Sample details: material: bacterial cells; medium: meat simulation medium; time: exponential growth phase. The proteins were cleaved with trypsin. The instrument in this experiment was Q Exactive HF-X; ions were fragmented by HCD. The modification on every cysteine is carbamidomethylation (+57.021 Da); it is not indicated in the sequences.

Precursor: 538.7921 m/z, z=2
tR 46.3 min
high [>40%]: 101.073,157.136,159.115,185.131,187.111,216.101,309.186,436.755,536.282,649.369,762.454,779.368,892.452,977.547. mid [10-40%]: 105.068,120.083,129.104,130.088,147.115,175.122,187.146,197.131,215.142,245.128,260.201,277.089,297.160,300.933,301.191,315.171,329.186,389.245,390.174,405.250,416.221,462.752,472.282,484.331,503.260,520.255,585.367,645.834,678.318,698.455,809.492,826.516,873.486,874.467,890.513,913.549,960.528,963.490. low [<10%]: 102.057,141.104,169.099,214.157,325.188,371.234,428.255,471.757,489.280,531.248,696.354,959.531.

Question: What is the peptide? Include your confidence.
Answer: IALTFDDGPK
Reliability: very strong

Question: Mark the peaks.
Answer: 147.115 y1 +K, 301.191 y3 +GP, 416.221 y4 +D, 531.248 y5 +D, 678.318 y6 +F, 779.368 y7 +T, 892.452 y8 +L, 963.490 y9 +A, 185.131 b2 +IA, 129.104 y1-H2O, 130.088 y1-NH3, 157.136 a2, 120.083 immonium F
Probably co-isolated: VSQLLM(+15.99)ELK, 2+, precursor 538.81. Ions: 187.111 b2, 260.201 y2, 315.171 b3, 389.245 y3, 428.255 b4, 536.282 y4, 649.369 y5, 762.454 y6, 890.513 y7, 977.547 y8